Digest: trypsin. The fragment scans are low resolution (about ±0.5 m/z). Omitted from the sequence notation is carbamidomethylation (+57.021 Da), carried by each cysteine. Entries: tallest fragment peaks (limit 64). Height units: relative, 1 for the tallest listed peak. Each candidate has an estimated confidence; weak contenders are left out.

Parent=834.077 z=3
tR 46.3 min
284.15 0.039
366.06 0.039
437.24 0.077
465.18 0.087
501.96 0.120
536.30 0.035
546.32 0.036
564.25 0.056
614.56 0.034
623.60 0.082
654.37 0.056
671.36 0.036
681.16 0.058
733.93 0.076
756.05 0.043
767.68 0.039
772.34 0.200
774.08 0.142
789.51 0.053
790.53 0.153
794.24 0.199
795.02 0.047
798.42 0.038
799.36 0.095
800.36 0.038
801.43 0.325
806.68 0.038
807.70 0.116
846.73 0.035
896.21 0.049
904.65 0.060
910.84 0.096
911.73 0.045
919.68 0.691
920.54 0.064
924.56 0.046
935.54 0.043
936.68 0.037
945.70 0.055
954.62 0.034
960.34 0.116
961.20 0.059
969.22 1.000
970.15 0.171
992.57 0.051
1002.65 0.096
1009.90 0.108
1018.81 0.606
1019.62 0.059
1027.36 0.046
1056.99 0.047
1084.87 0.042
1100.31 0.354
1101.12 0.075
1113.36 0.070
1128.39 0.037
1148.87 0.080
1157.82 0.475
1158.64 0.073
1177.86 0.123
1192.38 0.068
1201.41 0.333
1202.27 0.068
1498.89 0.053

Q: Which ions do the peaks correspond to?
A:
  284.15 b3-H2O
  437.24 a4
  465.18 b4
  501.96 y8²⁺
  536.30 a5
  546.32 b5-H2O
  564.25 b5
  623.60 y10²⁺
  654.37 y5
  681.16 y11²⁺
  772.34 y18³⁺
  774.08 y12²⁺
  798.42 a7
  799.36 y6-H2O
  801.43 y19³⁺
  910.84 y14-H2O²⁺ or y14-NH3²⁺
  919.68 y14²⁺
  945.70 y7
  954.62 b8
  960.34 y15-H2O²⁺ or y15-NH3²⁺
  969.22 y15²⁺
  992.57 b16²⁺
  1002.65 y8
  1009.90 y16-H2O²⁺ or y16-NH3²⁺
  1018.81 y16²⁺
  1100.31 y17²⁺
  1148.87 y18-H2O²⁺ or y18-NH3²⁺
  1157.82 y18²⁺
  1177.86 b19²⁺
  1201.41 y19²⁺

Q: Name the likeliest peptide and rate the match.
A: VSDYVVYQWDKDGKYHQLEK
Assignment confidence: confident
Competing matches: none

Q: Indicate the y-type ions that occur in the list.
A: y5, y7, y8, y10, y11, y12, y14, y15, y16, y17, y18 and y19.

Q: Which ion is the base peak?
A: The peak at m/z 969.22 belongs to y15²⁺, i.e. the last 15 residues (VYQWDKDGKYHQLEK), charge 2+.

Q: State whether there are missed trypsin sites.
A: 2 found, after K11 and K14.

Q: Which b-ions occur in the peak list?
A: b4, b5, b8, b16 and b19.